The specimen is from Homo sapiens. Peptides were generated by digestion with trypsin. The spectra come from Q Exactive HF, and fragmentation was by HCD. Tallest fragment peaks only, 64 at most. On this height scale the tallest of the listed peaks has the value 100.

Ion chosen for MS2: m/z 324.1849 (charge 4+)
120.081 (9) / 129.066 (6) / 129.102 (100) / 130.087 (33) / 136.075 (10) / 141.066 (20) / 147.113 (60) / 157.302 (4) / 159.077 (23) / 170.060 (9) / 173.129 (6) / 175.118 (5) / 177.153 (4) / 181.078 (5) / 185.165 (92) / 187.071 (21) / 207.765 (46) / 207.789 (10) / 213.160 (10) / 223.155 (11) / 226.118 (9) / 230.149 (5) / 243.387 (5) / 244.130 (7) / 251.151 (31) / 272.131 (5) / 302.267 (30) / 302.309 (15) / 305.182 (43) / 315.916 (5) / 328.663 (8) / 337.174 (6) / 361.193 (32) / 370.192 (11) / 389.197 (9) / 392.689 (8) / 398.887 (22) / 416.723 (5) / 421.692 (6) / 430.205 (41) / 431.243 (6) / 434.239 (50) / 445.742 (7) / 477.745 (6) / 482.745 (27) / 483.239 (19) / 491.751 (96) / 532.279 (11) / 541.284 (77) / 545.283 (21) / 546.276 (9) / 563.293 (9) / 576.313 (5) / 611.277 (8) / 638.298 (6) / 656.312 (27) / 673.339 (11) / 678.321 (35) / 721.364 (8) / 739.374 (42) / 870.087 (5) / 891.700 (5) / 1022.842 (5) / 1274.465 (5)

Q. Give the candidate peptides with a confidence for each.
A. VIVDKYRDGTK
Assignment confidence: firm
Also possible: none close

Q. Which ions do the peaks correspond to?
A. 147.113 y1 +K, 305.182 y3 +GT, 576.313 y5 +RD, 739.374 y6 +Y, 370.192 y6++, 434.239 y7++ +K, 491.751 y8++ +D, 541.284 y9++ +V, 361.193 y9+++, 398.887 y10+++ +I, 213.160 b2 +VI, 129.102 y1-H2O, 130.087 y1-NH3, 230.149 y2-H2O, 721.364 y6-H2O, 482.745 y8-H2O++, 483.239 y8-NH3++, 532.279 y9-H2O++, 185.165 a2, 141.066 internal GT-H2O, 159.077 internal GT, 244.130 internal DK, 430.205 internal RDGT, 563.293 internal DKYR, 136.075 imm(Y)

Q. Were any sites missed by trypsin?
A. 2 (after K5 and R7).

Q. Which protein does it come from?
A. 2',3'-cyclic-nucleotide 3'-phosphodiesterase (CNP, P09543), residues 69 to 79.